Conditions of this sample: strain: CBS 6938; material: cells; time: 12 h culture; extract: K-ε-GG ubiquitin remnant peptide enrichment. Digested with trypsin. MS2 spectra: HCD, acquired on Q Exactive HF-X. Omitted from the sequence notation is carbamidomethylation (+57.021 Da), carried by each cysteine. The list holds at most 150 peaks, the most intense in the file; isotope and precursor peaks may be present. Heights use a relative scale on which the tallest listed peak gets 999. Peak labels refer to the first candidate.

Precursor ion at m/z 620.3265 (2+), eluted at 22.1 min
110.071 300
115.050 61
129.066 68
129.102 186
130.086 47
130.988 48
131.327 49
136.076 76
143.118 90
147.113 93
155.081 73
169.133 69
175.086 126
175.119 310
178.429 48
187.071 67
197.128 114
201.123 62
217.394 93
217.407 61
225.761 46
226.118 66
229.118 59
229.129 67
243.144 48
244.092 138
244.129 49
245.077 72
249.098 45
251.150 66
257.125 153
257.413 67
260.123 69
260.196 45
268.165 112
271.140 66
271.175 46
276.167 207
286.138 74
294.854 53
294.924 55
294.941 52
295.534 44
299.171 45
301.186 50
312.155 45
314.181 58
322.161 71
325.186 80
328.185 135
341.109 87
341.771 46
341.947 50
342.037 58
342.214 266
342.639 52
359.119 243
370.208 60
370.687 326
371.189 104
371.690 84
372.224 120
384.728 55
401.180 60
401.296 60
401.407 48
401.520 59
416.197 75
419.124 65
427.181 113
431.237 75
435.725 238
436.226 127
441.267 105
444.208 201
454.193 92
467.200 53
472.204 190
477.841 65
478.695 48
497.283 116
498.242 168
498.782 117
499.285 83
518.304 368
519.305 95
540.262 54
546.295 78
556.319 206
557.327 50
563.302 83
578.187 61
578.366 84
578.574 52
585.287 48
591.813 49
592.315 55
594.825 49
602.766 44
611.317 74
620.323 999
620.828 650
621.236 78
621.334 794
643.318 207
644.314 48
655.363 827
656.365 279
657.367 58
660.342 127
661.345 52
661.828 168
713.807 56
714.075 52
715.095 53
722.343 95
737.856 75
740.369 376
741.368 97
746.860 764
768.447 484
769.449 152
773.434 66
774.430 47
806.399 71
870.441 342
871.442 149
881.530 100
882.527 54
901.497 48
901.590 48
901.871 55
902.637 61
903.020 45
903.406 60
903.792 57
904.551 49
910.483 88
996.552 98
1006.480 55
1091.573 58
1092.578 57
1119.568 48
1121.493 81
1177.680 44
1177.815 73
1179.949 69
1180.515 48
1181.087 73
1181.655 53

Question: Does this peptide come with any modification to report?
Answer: The answer is yes: a diglycine remnant of ubiquitin on K8.

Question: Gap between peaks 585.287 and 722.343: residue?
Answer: The step is 137.056; histidine (H) has residue mass 137.059 and matches it.

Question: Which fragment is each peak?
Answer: 175.119 -> y1, 276.167 -> y2, 518.304 -> y3, 655.363 -> y4, 768.447 -> y5, 384.728 -> y5^2+, 881.530 -> y6, 441.267 -> y6^2+, 996.552 -> y7, 498.782 -> y7^2+, 563.302 -> y8^2+, 591.813 -> y9^2+, 115.050 -> b2, 244.092 -> b3, 359.119 -> b4, 472.204 -> b5, 585.287 -> b6, 722.343 -> b7, 341.109 -> b4-H2O, 454.193 -> b5-H2O, 444.208 -> a5, 611.317 -> parent-H2O^2+, 620.323 -> parent^2+, 110.071 -> immonium H, 499.285 -> y7^2+ M+1, 519.305 -> y3 M+1, 592.315 -> y9^2+ M+1, 620.828 -> parent^2+ M+1, 621.334 -> parent^2+ M+2, 656.365 -> y4 M+1, 657.367 -> y4 M+2, 769.449 -> y5 M+1, 882.527 -> y6 M+1

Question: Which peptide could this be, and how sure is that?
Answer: GGEDLLHK[+114.0429]TR
Estimated confidence: 0.99
Runners-up: none

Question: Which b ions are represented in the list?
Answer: b2, b3, b4, b5, b6 and b7.

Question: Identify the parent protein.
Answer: Protein transport protein SEC31 (A0A0F7SQD3), residues 740 to 749.

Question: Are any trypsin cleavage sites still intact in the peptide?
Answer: No missed cleavages.